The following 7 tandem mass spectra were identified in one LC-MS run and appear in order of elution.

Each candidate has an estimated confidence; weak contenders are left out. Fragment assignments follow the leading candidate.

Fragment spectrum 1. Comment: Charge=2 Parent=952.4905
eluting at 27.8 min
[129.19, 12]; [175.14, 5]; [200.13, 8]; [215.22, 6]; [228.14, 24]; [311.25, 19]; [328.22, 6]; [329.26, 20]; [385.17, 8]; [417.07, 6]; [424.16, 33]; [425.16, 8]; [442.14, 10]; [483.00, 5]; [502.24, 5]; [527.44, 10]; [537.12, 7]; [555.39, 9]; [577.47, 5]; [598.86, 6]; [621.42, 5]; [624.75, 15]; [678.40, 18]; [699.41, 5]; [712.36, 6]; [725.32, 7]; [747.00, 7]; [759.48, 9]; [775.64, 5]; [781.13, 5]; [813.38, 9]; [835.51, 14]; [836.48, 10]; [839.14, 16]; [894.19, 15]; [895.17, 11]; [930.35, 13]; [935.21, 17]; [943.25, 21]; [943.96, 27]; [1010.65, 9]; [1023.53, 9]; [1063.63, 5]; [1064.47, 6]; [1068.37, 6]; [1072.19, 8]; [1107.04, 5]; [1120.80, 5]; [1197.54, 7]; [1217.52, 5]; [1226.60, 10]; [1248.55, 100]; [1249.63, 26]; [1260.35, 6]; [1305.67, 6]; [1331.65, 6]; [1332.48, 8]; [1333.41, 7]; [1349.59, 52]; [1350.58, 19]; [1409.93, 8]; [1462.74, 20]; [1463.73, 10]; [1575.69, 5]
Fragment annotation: {"175.14": "y1", "417.07": "y3", "678.40": "y6", "894.19": "y8", "1023.53": "y9", "1248.55": "y11", "624.75": "y11^2+", "1349.59": "y12", "1462.74": "y13", "1575.69": "y14", "839.14": "y15^2+", "228.14": "b2", "329.26": "b3", "442.14": "b4", "555.39": "b5", "1010.65": "b9", "1226.60": "b11", "1331.65": "y12-H2O", "1332.48": "y12-NH3", "311.25": "b3-H2O", "424.16": "b4-H2O", "537.12": "b5-H2O", "200.13": "a2", "527.44": "a5", "725.32": "a7", "943.25": "p-H2O^2+", "895.17": "y8 M+1", "1249.63": "y11 M+1", "1333.41": "y12-NH3 M+1", "1350.58": "y12 M+1", "1463.73": "y13 M+1"}
Top candidate: NLTLLTPKETDSSSNQR (confident)
Mass error: +0.9 ppm
Share of listed intensity explained: 67%
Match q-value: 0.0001
Measured neutral mass: 1902.966 Da
Order not shown by the fragments: N1-L2, P7-K8, T10-D11, N15-Q16

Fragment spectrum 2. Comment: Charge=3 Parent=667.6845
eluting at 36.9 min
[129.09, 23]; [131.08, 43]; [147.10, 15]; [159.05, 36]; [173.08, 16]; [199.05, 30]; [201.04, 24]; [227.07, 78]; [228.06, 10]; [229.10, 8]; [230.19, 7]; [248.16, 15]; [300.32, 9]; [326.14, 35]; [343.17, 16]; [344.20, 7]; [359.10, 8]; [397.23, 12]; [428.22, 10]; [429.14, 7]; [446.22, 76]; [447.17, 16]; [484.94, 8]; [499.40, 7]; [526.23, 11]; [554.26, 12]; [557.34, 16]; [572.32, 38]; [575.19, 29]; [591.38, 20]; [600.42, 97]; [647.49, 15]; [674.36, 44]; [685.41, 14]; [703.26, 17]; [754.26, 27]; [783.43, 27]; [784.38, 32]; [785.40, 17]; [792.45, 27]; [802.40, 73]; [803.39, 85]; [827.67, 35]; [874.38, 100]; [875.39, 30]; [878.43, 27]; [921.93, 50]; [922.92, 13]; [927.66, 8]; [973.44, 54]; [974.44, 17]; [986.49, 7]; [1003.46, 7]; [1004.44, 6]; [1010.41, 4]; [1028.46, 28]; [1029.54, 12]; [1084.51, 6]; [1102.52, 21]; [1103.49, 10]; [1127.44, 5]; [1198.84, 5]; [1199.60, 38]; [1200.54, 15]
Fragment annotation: {"147.10": "y1", "248.16": "y2", "446.22": "y4", "575.19": "y5", "674.36": "y6", "803.39": "y7", "874.38": "y8", "973.44": "y9", "1102.52": "y10", "1199.60": "y11", "600.42": "y11^2+", "359.10": "b3", "703.26": "b7", "802.40": "b8", "1028.46": "b10", "1127.44": "b11", "129.09": "y1-H2O", "428.22": "y4-H2O", "557.34": "y5-H2O", "1084.51": "y10-H2O", "1010.41": "b10-H2O", "784.38": "b8-H2O or y15-H2O^2+", "447.17": "y4 M+1", "875.39": "y8 M+1", "974.44": "y9 M+1", "1029.54": "b10 M+1", "1103.49": "y10 M+1", "1200.54": "y11 M+1"}
Top candidate: TEKGLSSVPEVAEVEPTTK (confident)
Mass error: +0.2 ppm
Share of listed intensity explained: 56%
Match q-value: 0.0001
Measured neutral mass: 2000.032 Da
Order not shown by the fragments: T1-K3, G4-S7, P16-T17

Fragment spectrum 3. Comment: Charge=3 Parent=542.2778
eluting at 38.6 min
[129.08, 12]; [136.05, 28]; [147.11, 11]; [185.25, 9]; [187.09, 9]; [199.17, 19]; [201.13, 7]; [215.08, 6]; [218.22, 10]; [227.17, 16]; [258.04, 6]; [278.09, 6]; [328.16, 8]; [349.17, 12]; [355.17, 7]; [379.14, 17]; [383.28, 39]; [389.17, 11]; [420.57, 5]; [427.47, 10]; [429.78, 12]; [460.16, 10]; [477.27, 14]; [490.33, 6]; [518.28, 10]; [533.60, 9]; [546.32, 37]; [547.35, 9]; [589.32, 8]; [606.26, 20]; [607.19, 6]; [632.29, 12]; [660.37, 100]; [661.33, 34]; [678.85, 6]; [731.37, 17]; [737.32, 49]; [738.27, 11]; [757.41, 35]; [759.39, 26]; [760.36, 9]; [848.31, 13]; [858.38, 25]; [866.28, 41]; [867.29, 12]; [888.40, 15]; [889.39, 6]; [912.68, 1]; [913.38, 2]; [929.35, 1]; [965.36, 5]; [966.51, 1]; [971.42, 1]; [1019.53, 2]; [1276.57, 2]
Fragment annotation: {"147.11": "y1", "218.22": "y2", "349.17": "y3", "477.27": "y4", "606.26": "y5", "737.32": "y6", "866.28": "y7", "965.36": "y8", "383.28": "b3", "546.32": "b4", "660.37": "b5", "759.39": "b6", "888.40": "b7", "1019.53": "b8", "1276.57": "b10", "201.13": "y2-NH3", "460.16": "y4-NH3", "589.32": "y5-NH3", "848.31": "y7-H2O", "355.17": "a3", "518.28": "a4", "129.08": "a1 or y1-H2O", "136.05": "immonium Y", "547.35": "b4 M+1", "607.19": "y5 M+1", "661.33": "b5 M+1", "738.27": "y6 M+1", "760.36": "b6 M+1", "867.29": "y7 M+1", "889.39": "b7 M+1", "966.51": "y8 M+1"}
Top candidate: RLLYNVEMEQMAK (confident)
Mass error: +0.2 ppm
Share of listed intensity explained: 69%
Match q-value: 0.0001
Measured neutral mass: 1623.812 Da
Order not shown by the fragments: R1-L3

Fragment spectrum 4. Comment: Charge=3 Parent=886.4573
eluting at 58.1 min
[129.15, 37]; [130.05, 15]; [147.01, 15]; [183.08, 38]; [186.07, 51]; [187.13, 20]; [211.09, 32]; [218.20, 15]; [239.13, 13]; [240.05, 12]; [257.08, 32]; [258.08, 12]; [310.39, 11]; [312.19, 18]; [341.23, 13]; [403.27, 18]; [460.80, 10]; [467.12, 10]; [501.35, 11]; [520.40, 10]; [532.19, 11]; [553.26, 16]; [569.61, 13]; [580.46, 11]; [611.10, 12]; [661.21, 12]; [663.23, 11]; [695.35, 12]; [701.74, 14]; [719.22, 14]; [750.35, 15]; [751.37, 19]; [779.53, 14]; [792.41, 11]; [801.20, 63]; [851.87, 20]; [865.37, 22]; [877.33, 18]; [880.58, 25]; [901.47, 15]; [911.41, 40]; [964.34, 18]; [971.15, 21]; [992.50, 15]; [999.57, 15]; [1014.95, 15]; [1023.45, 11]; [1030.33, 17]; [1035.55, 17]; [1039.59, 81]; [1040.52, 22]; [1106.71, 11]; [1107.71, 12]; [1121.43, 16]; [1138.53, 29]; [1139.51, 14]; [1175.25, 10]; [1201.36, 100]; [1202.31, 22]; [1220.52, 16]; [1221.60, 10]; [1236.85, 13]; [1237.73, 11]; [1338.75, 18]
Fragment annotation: {"147.01": "y1", "218.20": "y2", "403.27": "y4", "532.19": "y5", "695.35": "y6", "911.41": "y8", "520.40": "y9^2+", "1138.53": "y10", "1338.75": "y12", "971.15": "y18^2+", "1201.36": "y22^2+", "1236.85": "y23^2+", "186.07": "b2", "257.08": "b3", "467.12": "b5", "580.46": "b6", "553.26": "b11^2+", "611.10": "b12^2+", "129.15": "y1-H2O", "239.13": "b3-H2O", "751.37": "b15-H2O^2+", "801.20": "y22^3+ or b16-H2O^2+", "1039.59": "y9 or y19^2+", "1220.52": "b12 or b23^2+", "880.58": "p-H2O^3+", "1139.51": "y10 M+1"}
Top candidate: NAAPILHLSGMDVTVVKTDYEGQAK (confident)
Mass error: -1.1 ppm
Share of listed intensity explained: 54%
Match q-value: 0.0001
Measured neutral mass: 2656.350 Da
Order not shown by the fragments: N1-A2, P4-I5, L8-M11, T14-V15, T18-D19, G22-Q23

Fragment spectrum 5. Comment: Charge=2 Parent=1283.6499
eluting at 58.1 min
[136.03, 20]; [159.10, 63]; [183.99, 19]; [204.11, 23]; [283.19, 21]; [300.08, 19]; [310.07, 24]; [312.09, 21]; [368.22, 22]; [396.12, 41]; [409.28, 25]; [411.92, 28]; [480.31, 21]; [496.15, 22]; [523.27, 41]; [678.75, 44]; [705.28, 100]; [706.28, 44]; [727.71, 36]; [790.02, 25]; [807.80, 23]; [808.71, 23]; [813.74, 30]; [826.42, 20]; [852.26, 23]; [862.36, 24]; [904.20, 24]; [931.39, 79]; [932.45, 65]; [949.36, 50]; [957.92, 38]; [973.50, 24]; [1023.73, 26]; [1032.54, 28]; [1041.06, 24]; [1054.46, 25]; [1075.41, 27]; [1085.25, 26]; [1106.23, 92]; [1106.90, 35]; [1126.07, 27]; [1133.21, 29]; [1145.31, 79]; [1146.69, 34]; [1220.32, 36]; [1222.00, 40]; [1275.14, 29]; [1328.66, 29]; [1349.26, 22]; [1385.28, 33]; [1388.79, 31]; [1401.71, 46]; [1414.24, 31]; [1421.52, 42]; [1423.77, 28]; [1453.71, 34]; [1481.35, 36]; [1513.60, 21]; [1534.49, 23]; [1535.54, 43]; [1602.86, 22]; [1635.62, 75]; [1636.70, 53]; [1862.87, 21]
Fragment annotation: {"310.07": "y2", "409.28": "y3", "480.31": "y4", "705.28": "y7", "931.39": "y9", "1032.54": "y10", "1145.31": "y11", "862.36": "b10", "949.36": "b11", "1421.52": "b15", "1534.49": "b16", "1635.62": "b17", "136.03": "immonium Y", "706.28": "y7 M+1", "1636.70": "b17 M+1"}
Top candidate: RVSGGSGSSSSPFLDLTPEPGAAVYK (fairly confident)
Mass error: +5.5 ppm
Share of listed intensity explained: 31%
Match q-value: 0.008
Measured neutral mass: 2565.285 Da
Order not shown by the fragments: R1-S10, P12-D15, P18-E19, P20-A22, Y25-K26

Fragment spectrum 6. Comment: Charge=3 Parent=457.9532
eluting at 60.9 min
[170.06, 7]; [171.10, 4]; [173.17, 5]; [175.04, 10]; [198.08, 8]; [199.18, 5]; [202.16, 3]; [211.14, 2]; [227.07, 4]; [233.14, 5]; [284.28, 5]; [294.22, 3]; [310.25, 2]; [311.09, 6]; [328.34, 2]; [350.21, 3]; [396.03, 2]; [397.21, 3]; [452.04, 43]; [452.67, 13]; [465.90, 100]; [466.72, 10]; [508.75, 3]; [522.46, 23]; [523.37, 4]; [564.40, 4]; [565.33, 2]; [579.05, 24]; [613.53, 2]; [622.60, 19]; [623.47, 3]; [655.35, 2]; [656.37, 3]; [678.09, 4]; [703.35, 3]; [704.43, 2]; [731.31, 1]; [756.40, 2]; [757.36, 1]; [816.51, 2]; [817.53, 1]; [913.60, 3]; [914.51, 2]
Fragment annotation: {"175.04": "y1", "564.40": "y4", "465.90": "y7^2+", "522.46": "y8^2+", "579.05": "y9^2+", "622.60": "y10^2+", "913.60": "y7-NH3", "198.08": "b2-H2O", "452.04": "p-H2O^3+", "914.51": "y7-NH3 M+1"}
Top candidate: QSIIPLRLIYR (confident)
Mass error: -1.5 ppm
Share of listed intensity explained: 66%
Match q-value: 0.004
Measured neutral mass: 1370.838 Da
Order not shown by the fragments: P5-R7, L8-Y10

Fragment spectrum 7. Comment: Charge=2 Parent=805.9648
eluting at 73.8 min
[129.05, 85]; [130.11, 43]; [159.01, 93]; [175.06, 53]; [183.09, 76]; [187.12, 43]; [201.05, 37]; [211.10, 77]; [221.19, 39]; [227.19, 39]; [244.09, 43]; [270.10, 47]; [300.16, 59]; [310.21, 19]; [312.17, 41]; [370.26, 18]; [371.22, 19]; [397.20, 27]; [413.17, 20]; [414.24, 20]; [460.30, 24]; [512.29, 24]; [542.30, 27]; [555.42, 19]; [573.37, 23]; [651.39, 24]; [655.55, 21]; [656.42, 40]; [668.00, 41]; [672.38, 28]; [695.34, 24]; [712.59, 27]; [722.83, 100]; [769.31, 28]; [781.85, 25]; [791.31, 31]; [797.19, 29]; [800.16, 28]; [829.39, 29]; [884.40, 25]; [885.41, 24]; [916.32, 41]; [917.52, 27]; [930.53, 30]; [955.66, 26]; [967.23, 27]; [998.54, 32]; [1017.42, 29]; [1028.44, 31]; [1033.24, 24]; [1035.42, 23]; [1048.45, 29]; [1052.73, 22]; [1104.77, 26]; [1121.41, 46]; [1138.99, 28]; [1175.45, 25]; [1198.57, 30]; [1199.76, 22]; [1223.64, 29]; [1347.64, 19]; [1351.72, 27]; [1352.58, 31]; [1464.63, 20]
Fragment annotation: {"955.66": "y8", "542.30": "y9^2+", "1198.57": "y10", "187.12": "b2", "300.16": "b3", "413.17": "b4", "656.42": "b6", "769.31": "b7", "1223.64": "b11", "1351.72": "b12", "1464.63": "b13", "129.05": "y1-H2O", "370.26": "y3-H2O", "371.22": "y3-NH3", "159.01": "a2", "797.19": "p-H2O^2+", "1199.76": "y10 M+1"}
Top candidate: DALLDQIRQGIQLK (confident)
Mass error: -0.1 ppm
Share of listed intensity explained: 28%
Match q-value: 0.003
Measured neutral mass: 1609.915 Da
Order not shown by the fragments: D1-A2, R8-I11

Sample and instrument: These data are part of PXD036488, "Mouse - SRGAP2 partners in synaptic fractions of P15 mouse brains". Organism(s): Mus musculus. Sample conditions: strain: Swiss; material: brain synaptic membrane fraction; time: postnatal day 15; extract: co-immunoprecipitation, on-bead tryptic digest. Cleavage enzyme: trypsin. Instrument: Orbitrap Fusion, HCD. Low-resolution MS/MS; allow 0.5 m/z on fragment masses.